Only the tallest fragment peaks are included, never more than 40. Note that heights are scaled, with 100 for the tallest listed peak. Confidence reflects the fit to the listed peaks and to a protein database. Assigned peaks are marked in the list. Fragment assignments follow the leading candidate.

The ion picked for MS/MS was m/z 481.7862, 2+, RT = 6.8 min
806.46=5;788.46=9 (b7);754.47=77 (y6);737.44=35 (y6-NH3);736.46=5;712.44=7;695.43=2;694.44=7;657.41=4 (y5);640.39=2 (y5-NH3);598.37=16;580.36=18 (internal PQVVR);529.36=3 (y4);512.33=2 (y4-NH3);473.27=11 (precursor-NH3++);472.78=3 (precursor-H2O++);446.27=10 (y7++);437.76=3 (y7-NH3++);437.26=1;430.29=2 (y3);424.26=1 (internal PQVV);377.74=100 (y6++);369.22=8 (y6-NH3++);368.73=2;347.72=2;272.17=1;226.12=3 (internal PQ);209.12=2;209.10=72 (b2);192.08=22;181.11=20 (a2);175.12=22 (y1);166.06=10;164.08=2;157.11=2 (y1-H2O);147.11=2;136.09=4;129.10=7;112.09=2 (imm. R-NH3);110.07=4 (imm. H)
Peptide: AHPQVVRR (0.99)
Formula: C41H71N17O10; Calculated monoisotopic mass: 961.5570 Da; Error: +0.9 ppm; Matched intensity: 81%; Cleavages seen: 6 of 7; Species: Akkermansia muciniphila; Neutral mass: 961.558 Da

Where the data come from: Organism: Akkermansia muciniphila ATCC BAA-835. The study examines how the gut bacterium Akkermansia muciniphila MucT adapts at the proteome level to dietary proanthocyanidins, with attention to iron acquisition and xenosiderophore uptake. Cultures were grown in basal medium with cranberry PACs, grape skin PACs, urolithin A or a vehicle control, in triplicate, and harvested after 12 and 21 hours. Conditions of this sample: strain: MucT (ATCC BAA-835); material: cells; medium: basal medium; treatment: vehicle control; time: 12 h. Proteins were digested with trypsin. Measured on Orbitrap Exploris 480 (HCD).